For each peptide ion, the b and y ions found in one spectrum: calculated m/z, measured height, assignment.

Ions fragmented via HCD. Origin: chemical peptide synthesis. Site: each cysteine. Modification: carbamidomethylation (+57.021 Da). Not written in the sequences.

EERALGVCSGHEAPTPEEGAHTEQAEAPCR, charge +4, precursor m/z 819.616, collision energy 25
[175.119, 27] y1
[432.202, 159] y3
[486.231, 27] b4
[503.239, 177] y4
[598.777, 369] b11(2+)
[599.767, 235] y10(2+)
[627.279, 47] y17(3+)
[632.282, 126] y5
[663.299, 827] b12(2+)
[663.796, 674] y12(2+)
[698.817, 999] b13(2+)
[703.319, 134] y6
[728.318, 117] y13(2+)
[738.999, 183] b21(3+)
[739.659, 259] y20(3+)
[747.344, 59] b14(2+)
[758.666, 46] y21(3+)
[772.682, 112] b22(3+)
[797.868, 202] b15(2+)
[831.378, 150] y7
[841.365, 399] y15(2+)
[858.382, 123] b24(3+)
[882.061, 108] b25(3+)
[891.889, 66] y16(2+)
[910.915, 73] b17(2+)
[915.435, 37] b8
[925.075, 122] b26(3+)
[940.416, 764] y17(2+)
[948.755, 63] b27(3+)
[954.424, 27] y27(3+)
[960.420, 162] y8
[975.437, 106] b18(2+)
[975.934, 457] y18(2+)
[1003.947, 59] b19(2+)
[1039.466, 161] b20(2+)
[1040.455, 281] y19(2+)
[1059.489, 173] b10
[1061.468, 280] y9
[1107.995, 26] b21(2+)
[1137.496, 36] y21(2+)
[1198.527, 58] y10
[1325.590, 31] b12
[1326.586, 39] y12
[1396.627, 38] b13

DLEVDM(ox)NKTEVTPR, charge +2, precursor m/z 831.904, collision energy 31
[175.119, 92] y1
[229.118, 710] b2
[272.172, 471] y2
[358.161, 999] b3
[373.219, 576] y3
[457.229, 135] b4
[472.288, 301] y4
[472.762, 22] y8(2+)
[546.279, 323] y9(2+)
[572.256, 93] b5
[601.330, 333] y5
[603.793, 450] y10(2+)
[653.327, 625] y11(2+)
[702.378, 733] y6
[717.848, 476] y12(2+)
[719.292, 66] b6
[774.390, 350] y13(2+)
[830.473, 315] y7
[944.516, 370] y8
[961.430, 20] b8
[1062.477, 56] b9
[1091.551, 169] y9
[1191.520, 71] b10
[1206.578, 476] y10
[1290.588, 83] b11
[1305.647, 137] y11
[1391.636, 49] b12
[1434.689, 69] y12

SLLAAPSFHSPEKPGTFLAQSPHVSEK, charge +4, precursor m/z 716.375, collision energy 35
[147.113, 611] y1
[201.123, 543] b2
[276.155, 80] y2
[314.207, 129] b3
[363.187, 818] y3
[462.256, 378] y4
[491.751, 100] y9(2+)
[599.315, 310] y5
[692.688, 228] y19(3+)
[696.367, 999] y6
[749.388, 303] y14(2+)
[760.399, 133] b15(2+)
[783.400, 519] y7
[813.436, 186] y15(2+)
[911.458, 383] y8
[926.484, 350] y17(2+)
[970.000, 361] y18(2+)
[982.495, 674] y9
[1038.529, 339] y19(2+)
[1095.579, 282] y10
[1112.063, 151] y20(2+)
[1242.648, 169] y11
[1497.770, 266] y14

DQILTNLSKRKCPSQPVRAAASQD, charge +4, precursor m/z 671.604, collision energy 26
[134.045, 272] y1
[244.093, 791] b2
[262.103, 69] y2
[349.135, 37] y3
[357.177, 155] b3
[738.718, 99] y20(3+)
[755.415, 91] b20(3+)
[776.413, 436] y21(3+)
[779.094, 297] b21(3+)
[808.104, 999] b22(3+)
[814.108, 898] y22(3+)
[850.790, 724] b23(3+)

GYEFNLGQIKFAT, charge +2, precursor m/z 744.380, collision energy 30
[120.066, 227] y1
[191.103, 176] y2
[221.092, 999] b2
[338.171, 84] y3
[350.135, 626] b3
[466.266, 763] y4
[497.203, 68] b4
[569.816, 10] y10(2+)
[579.350, 221] y5
[611.246, 58] b5
[684.851, 19] b12(2+)
[707.409, 45] y6
[724.330, 176] b6
[764.430, 484] y7
[781.352, 33] b7
[877.514, 176] y8
[909.410, 56] b8
[991.557, 253] y9
[1022.494, 100] b9
[1138.625, 208] y10
[1150.589, 23] b10
[1267.668, 80] y11
[1297.658, 86] b11
[1368.695, 34] b12

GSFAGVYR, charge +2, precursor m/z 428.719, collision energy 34
[145.061, 55] b2
[175.119, 202] y1
[292.129, 53] b3
[338.182, 114] y2
[437.251, 72] y3
[494.272, 999] y4
[565.309, 936] y5
[712.378, 204] y6

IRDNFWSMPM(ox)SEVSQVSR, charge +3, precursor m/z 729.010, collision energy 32
[175.119, 208] y1
[262.151, 105] y2
[270.192, 36] b2
[361.219, 76] y3
[385.219, 32] b3
[402.714, 46] y7(2+)
[460.225, 82] b7(2+)
[489.278, 70] y4
[499.262, 70] b4
[568.274, 999] y10(2+)
[576.310, 493] y5
[646.331, 149] b5
[675.378, 428] y6
[804.421, 248] y7
[832.410, 224] b6
[891.453, 993] y8
[919.442, 411] b7
[1038.488, 147] y9
[1050.483, 658] b8
[1135.541, 350] y10
[1294.571, 37] b10

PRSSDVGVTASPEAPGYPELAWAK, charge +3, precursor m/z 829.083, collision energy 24
[147.113, 27] y1
[159.094, 11] imm. W
[218.150, 46] y2
[350.175, 11] b7(2+)
[399.709, 37] b8(2+)
[404.229, 63] y3
[407.727, 55] y7(2+)
[428.225, 15] b4
[450.233, 120] b9(2+)
[475.266, 47] y4
[485.751, 108] b10(2+)
[489.258, 21] y8(2+)
[529.267, 231] b11(2+)
[543.252, 44] b5
[566.295, 638] y10(2+)
[577.794, 32] b12(2+)
[588.350, 24] y5
[601.814, 180] y11(2+)
[642.315, 309] b13(2+)
[642.321, 309] b6
[677.833, 383] b14(2+)
[699.342, 98] b7
[714.862, 665] y13(2+)
[717.393, 14] y6
[726.360, 35] b15(2+)
[754.871, 45] b16(2+)
[758.378, 135] y14(2+)
[798.410, 262] b8
[814.446, 456] y7
[836.402, 77] b17(2+)
[844.420, 21] y16(2+)
[899.458, 69] b9
[970.495, 221] b10
[977.509, 51] y8
[1029.513, 26] y20(2+)
[1034.531, 92] y9
[1041.510, 62] b21(2+)
[1057.527, 544] b11
[1131.583, 999] y10
[1202.620, 125] y11
[1283.623, 71] b13
[1331.663, 46] y12
[1354.660, 238] b14
[1428.716, 303] y13
[1515.748, 48] y14
[1586.785, 13] y15
[1671.797, 10] b17